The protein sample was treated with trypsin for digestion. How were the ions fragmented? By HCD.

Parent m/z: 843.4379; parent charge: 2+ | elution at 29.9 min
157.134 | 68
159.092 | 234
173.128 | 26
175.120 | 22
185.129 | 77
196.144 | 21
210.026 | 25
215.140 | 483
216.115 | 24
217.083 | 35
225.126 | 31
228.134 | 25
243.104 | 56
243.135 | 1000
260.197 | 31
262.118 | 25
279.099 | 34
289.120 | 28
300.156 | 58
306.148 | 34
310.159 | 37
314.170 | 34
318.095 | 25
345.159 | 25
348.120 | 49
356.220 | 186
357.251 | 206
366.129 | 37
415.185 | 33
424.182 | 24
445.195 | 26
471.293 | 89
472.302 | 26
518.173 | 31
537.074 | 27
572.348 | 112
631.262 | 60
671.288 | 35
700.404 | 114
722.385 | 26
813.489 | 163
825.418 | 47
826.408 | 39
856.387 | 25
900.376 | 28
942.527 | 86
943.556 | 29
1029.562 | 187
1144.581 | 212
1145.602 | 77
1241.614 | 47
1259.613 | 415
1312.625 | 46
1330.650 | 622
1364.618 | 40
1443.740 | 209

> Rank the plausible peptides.
LEIADDSELQTNPLK
Probability correct: 0.99
Alternative assignments: nothing close

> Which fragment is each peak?
260.197  y2
357.251  y3
471.293  y4
572.348  y5
700.404  y6
813.489  y7
942.527  y8
1029.562  y9
1144.581  y10
1259.613  y11
1330.650  y12
1443.740  y13
243.135  b2
356.220  b3
1241.614  y11-H2O
1312.625  y12-H2O
225.126  b2-H2O
215.140  a2
157.134  IA-CO internal
185.129  IA internal
217.083  SE internal
300.156  IAD internal
314.170  EIA internal
318.095  DDS internal
415.185  IADD internal
445.195  DSEL internal

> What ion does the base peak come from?
You are looking at b2 at m/z 243.135, which corresponds to the first 2 residues (LE), charge 1+.

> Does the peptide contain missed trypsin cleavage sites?
No missed cleavages.

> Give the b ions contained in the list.
b2 and b3.

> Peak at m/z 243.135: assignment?
Peak m/z 243.135 -> b2: the first 2 residues (LE), charge 1+.